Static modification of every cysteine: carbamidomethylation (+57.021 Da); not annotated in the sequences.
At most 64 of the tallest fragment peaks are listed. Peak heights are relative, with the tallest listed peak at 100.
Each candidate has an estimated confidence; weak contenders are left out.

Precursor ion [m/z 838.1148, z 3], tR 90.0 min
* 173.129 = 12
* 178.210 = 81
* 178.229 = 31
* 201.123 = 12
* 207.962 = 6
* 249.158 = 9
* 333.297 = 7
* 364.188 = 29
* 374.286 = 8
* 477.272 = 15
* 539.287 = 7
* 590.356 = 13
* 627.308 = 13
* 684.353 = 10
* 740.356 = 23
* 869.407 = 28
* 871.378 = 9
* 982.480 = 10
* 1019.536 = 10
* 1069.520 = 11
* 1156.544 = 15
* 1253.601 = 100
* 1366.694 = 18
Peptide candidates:
1) SLYLLINSK[GG]LPSSIEYSDLSR (0.99)
Matched intensity: 63%
Bond coverage: 11 of 20
Protein match: Ubiquitin-protein ligase E3C (UBE3C, Q15386)
Protein positions: 210-230
Protein's organism: Homo sapiens
Measured neutral mass: 2511.323 Da
Order not shown by the fragments: S1-L2, I6-K9, Y16-R21
Ion assignments: a2 (173.129) | b2 (201.123) | b3 (364.188) | b4 (477.272) | b5 (590.356) | y11^2 (627.308) | y6 (740.356) | y7 (869.407) | y8 (982.480) | y9 (1069.520) | y10 (1156.544) | y11 (1253.601) | y12 (1366.694)

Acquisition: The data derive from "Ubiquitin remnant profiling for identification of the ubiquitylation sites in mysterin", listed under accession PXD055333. The sample was obtained from Homo sapiens. Protease: trypsin. The peptide ions were fragmented by HCD; the mass spectrometer was Orbitrap Fusion Lumos.